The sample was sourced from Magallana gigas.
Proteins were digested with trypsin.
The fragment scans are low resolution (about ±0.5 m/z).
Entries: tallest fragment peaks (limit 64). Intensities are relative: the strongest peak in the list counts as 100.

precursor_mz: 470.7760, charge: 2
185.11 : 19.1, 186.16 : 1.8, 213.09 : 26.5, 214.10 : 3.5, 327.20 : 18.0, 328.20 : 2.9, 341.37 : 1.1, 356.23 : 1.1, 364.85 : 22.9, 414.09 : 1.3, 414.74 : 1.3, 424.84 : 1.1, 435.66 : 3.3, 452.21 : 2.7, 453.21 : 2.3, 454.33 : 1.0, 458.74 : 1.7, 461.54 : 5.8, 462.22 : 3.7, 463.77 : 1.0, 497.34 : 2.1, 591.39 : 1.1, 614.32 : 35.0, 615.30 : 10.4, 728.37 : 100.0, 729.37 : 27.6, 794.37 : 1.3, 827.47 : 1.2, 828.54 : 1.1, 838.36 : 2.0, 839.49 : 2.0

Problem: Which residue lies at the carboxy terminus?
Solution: K = lysine.

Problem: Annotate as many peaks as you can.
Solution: {"a2": 185.11, "b2": 213.09, "b3": 327.20, "y6²⁺": 364.85, "y5": 614.32, "y5 13C": 615.30, "y6": 728.37, "y6 13C": 729.37, "b7": 794.37}

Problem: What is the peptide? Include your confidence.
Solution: LVNPEQIK
Est. probability: 0.99